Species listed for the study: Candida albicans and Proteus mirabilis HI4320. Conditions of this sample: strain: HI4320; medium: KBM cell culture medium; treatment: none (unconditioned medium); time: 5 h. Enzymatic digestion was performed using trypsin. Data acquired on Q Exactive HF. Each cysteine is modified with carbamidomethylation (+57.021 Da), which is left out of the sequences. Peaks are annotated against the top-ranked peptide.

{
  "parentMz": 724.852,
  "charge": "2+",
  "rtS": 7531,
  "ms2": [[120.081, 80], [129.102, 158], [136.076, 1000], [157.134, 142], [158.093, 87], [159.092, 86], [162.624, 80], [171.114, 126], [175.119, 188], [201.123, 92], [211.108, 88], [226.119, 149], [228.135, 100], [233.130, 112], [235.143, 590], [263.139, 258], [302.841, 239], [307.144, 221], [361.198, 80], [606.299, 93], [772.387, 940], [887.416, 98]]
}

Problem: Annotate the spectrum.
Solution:
175.119  y1 +R
361.198  y2 +W
772.387  y5 +PQW
887.416  y6 +D
263.139  b2 +YV
158.093  y1-17
235.143  a2
226.119  int PQ
136.076  Y immonium
159.092  W immonium

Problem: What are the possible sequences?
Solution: {"YVIADDPQWWR": "99%"}

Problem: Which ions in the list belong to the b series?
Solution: b2.

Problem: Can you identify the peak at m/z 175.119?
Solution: Identity of m/z 175.119: y1 - the last residue (R), charge 1+.

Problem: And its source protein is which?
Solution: Guanosine-inosine kinase (gsk, B4F1P9, Proteus mirabilis), residues 233 to 243.